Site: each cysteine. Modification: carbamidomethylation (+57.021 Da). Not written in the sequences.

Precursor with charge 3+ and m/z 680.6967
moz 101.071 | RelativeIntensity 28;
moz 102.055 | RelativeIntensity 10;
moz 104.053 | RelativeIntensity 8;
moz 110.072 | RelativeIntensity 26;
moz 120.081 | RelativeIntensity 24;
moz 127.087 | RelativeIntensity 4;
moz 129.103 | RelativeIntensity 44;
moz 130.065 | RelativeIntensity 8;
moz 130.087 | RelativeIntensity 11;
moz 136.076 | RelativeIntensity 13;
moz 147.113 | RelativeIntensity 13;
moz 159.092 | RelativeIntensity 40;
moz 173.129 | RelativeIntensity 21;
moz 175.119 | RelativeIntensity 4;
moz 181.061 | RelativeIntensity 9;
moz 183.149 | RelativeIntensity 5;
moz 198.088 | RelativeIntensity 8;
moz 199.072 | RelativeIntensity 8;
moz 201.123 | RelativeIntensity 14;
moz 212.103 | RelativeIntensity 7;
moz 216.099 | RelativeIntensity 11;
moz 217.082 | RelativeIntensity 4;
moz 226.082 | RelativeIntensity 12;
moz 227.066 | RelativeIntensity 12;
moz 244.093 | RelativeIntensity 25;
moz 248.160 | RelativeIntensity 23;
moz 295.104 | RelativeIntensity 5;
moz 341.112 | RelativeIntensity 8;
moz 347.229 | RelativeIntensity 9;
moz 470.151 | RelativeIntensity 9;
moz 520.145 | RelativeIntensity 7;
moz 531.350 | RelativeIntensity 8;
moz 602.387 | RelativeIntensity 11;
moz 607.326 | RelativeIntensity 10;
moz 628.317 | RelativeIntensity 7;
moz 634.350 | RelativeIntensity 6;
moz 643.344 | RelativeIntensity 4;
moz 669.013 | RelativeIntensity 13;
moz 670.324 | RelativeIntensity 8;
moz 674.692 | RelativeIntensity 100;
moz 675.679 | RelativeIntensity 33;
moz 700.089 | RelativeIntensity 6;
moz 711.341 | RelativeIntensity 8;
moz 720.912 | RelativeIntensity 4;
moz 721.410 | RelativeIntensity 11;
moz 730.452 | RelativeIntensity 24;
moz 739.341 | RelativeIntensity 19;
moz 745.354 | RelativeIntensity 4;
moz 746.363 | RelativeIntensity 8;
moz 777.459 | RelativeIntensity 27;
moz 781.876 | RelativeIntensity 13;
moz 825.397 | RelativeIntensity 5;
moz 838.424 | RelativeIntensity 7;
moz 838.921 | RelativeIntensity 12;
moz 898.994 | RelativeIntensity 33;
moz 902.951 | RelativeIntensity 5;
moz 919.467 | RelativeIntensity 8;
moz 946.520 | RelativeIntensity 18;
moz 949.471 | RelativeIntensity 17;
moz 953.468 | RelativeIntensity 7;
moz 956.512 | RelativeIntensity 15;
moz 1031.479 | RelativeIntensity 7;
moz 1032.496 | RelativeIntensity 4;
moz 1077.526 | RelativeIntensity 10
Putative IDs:
1) QDGGELRPLQSEGAAALVTK, near certain
Mods: none | Elemental formula: C86H146N26O31 | Precursor error: +1.7 ppm | Intensity explained: 67% | Neutral mass: 2039.068 Da | Order taken from the database: G3-E5, R7-Q10, S11-E12, G13-A14, A16-L17
Fragment ions: a1 (101.07), immonium E (102.06), y1-H2O (129.10), y1-NH3 (130.09), y1 (147.11), VT-CO internal (173.13), SE-H2O internal (199.07), VT internal (201.12), a2 (216.10), SE internal (217.08), b2-H2O (226.08), b2-NH3 (227.07), b2 (244.09), y2 (248.16), b4-NH3 (341.11), y3 (347.23), b5-NH3 (470.15), y5 (531.35), y6 (602.39), y13-NH3++ (634.35), parent-H2O+++ (674.69), b14-NH3++ (711.34), y14++ (720.91), y8 (730.45), b7-NH3 (739.34), b15-H2O++ (746.36), y15++ (777.46), b16-H2O++ (781.88), b17-H2O++ (838.42), b17-NH3++ (838.92), y18++ (898.99), y10 (946.52), b9-NH3 (949.47), y19++ (956.51), b10-NH3 (1077.53)

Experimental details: The sample material stems from Homo sapiens. Experimental condition: strain: HEK293T; medium: DMEM with 10% fetal calf serum and 2 mM glutamine; method: Q Exactive, HCD, label-free. Tandem mass spectra were obtained by HCD.